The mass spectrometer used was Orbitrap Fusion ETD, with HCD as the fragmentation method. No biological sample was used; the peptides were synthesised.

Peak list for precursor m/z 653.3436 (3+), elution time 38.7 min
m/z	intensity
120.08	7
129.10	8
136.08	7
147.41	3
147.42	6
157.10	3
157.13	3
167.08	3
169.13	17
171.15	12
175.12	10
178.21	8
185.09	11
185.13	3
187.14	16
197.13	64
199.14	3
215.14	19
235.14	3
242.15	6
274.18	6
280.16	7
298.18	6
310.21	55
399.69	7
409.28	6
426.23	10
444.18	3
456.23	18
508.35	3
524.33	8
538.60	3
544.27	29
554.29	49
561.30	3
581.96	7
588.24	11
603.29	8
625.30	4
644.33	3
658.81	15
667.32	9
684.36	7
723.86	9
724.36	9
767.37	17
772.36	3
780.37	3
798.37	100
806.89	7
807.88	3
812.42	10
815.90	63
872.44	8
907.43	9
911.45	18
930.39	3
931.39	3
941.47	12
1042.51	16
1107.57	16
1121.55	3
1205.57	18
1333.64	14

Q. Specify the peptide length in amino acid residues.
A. It has 16 residues.

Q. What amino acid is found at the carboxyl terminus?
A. Arginine, R.

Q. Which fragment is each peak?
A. 175.12 [y1 +R], 274.18 [y2 +V], 524.33 [y4 +HL], 684.36 [y5 +C[Carbamidomethyl]], 812.42 [y6 +Q], 941.47 [y7 +E], 1042.51 [y8 +T], 1205.57 [y9 +Y], 603.29 [y9 2+], 1333.64 [y10 +Q], 667.32 [y10 2+], 723.86 [y11 2+ +I], 767.37 [y12 2+ +S], 815.90 [y13 2+ +P], 544.27 [y13 3+], 872.44 [y14 2+ +I], 581.96 [y14 3+], 215.14 [b2 +LT], 658.81 [y10-NH3 2+], 806.89 [y13-H2O 2+], 197.13 [b2-H2O], 310.21 [b3-H2O], 187.14 [a2], 157.10 [int PS-CO], 167.08 [int PS-H2O], 185.09 [int PS], 242.15 [int IQ], 280.16 [int IPS-H2O], 298.18 [int IPS], 426.23 [int PSIQ], 136.08 [Imm-Y], 724.36 [y11 2+ M+1]

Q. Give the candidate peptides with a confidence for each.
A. LTIPSIQYTEQC[Carbamidomethyl]HLVR
Estimated confidence: confident